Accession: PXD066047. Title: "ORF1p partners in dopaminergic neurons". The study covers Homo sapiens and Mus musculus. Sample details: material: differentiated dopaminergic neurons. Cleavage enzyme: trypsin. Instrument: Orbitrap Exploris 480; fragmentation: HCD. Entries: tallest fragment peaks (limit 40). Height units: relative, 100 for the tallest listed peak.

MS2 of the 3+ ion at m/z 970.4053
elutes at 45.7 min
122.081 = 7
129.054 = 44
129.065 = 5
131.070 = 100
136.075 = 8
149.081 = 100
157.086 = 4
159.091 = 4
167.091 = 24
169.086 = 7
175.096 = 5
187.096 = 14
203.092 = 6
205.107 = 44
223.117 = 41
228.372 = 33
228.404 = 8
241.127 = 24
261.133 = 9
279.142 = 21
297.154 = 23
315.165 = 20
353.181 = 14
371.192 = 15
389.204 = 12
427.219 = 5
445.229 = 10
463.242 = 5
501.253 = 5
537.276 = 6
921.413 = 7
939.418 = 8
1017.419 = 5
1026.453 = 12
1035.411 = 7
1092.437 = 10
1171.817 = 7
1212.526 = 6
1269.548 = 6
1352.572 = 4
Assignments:
  167.09 a2+
  1026.45 y10+
  1092.44 b12+
  939.42 y9+
  136.08 Imm-Y
  1035.41 b11+
  921.41 y9-H2O+
  1269.55 y12+
  1212.53 y11+
  1017.42 b11-H2O+
  159.09 Imm-W
  1352.57 b14+
Rank 1: HGSGSGQSSSYGPYGSGSGWSSSRGPYESG
How sure: possible, 60%
Measured neutral mass: 2908.194 Da